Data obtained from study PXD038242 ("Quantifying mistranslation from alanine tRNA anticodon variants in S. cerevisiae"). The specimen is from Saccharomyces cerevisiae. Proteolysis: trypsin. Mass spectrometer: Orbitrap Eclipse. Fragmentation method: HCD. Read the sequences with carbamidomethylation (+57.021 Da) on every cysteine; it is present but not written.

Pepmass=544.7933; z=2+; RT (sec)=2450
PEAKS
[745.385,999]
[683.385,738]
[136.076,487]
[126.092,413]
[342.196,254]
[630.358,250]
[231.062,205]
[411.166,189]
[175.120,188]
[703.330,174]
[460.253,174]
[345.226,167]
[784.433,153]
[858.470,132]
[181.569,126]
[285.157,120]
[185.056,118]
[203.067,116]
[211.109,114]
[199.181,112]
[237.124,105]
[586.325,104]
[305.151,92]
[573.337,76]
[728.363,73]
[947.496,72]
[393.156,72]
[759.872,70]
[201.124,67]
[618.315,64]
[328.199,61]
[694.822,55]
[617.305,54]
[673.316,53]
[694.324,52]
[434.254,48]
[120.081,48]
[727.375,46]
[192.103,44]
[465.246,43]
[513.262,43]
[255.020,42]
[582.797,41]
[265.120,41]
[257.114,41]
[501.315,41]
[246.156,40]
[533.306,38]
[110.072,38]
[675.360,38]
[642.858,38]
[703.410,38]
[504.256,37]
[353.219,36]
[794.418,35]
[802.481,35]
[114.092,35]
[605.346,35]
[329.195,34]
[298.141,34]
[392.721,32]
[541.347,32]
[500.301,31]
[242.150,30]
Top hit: (ac)-VYTPSK(ac)GPR (prob. 99%)
Modifications: acetylation on the N-terminus and acetylation on K6 | Formula: C49H77N13O15 | Precursor error: +5.4 ppm | Matched intensity: 36% | Backbone bonds with an ion: 5 of 8 | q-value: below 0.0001
Peak identities:
175.120: y(1)
329.195: y(3)
683.385: y(6)
342.196: y(6)++
784.433: y(7)
392.721: y(7)++
947.496: y(8)
305.151: b(2)
285.157: y(5)-NH3++
465.246: y(8)-H2O++
114.092: a(1)
126.092: immonium K(ac)-NH3
136.076: immonium Y